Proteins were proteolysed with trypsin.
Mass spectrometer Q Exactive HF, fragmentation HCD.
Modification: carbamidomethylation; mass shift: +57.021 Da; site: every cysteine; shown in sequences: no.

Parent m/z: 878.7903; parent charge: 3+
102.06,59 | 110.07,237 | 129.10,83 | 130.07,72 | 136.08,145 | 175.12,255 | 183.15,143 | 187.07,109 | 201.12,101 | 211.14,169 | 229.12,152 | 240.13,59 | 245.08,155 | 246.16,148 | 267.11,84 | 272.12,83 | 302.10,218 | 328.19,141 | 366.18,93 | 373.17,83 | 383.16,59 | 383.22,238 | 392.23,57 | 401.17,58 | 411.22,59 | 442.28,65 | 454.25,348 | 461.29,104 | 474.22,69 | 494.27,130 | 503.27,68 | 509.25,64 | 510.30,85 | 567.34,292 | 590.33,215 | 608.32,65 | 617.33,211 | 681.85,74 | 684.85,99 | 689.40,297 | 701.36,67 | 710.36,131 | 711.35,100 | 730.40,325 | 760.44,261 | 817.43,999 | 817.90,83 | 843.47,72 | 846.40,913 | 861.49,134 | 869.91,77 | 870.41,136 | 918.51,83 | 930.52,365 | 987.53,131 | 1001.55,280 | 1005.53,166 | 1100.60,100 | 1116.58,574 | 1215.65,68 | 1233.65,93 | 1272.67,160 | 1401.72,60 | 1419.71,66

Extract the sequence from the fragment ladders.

From precursor m/z 878.7903 and charge 3+, the neutral mass comes to 2633.349 Da.

From a start of water plus a proton (19.018), the y ions read from the C-terminal end:
y1 175.12: +156.10 = R
y2 246.16: +71.04 = A
y3 383.22: +137.06 = H
y4 454.25: +71.03 = A
y5 567.34: +113.09 = L/I
y6 730.40: +163.06 = Y
y7 817.43: +87.03 = S
y8 930.52: +113.09 = L/I
y9 1001.55: +71.03 = A
y10 1116.58: +115.03 = D
y11 1215.65: +99.07 = V
y12 1272.67: +57.02 = G
y13 1401.72: +129.05 = E
Final y -> MH+: 1232.64 = an unresolved gap

b ions in order from the N-terminus, measured from a proton (1.007):
b2 211.14: +210.13 = possibly L/I + P
b4 461.29: +250.15 = possibly H + L/I
b5 590.33: +129.04 = E
b6 689.40: +99.07 = V
b7 760.44: +71.04 = A
b8 861.49: +101.05 = T
b9 918.51: +57.02 = G
b10 1005.53: +87.02 = S
b12 1233.65: +228.12 = possibly D + L/I, or E + V
b(n) 1419.71: +186.06 = possibly W, or A + D, or E + G

These steps get as far as [210.13 Da][250.15 Da]EVATGS[228.12 Da]EGVDALSYLAHAR, leaving the gaps open. Leu and Ile weigh the same, so both are written L.

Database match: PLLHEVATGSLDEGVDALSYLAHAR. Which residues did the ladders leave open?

Gap 210.13 -> PL (210.137)
Gap 250.15 -> LH (250.143)
Gap 228.12 -> LD (228.111)
Its calculated mass is 2633.345 Da, and the precursor gives 2633.349.

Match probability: 99%
Interpreted peaks: 817.43 = y7 | 1116.58 = y10 | 930.52 = y8 | 454.25 = y4 | 730.40 = y6 | 689.40 = b6 | 567.34 = y5 | 1001.55 = y9 | 760.44 = b7 | 175.12 = y1 | 383.22 = y3 | 110.07 = immonium H | 302.10 = int DEG | 590.33 = b5 | 617.33 = b12++ | 211.14 = b2 | 1005.53 = b10 | 1272.67 = y12 | 245.08 = int DE | 229.12 = int EV | 246.16 = y2 | 136.08 = immonium Y | 183.15 = a2 | 861.49 = b8 | 710.36 = b14++ | 987.53 = b10-H2O | 494.27 = b10-H2O++ | 187.07 = int EG | 461.29 = b4 | 201.12 = int SL | 1100.60 = b11-H2O | 1233.65 = b12 | 267.11 = int HE | 918.51 = b9 | 373.17 = int GSLD | 272.12 = int GVD | 681.85 = b13++ | 843.47 = b8-H2O | 503.27 = b10++ | 1215.65 = y11 | 701.36 = y13++ | 1419.71 = b14 | 608.32 = y11++ | 1401.72 = y13 | 102.06 = immonium E | 401.17 = int DEGV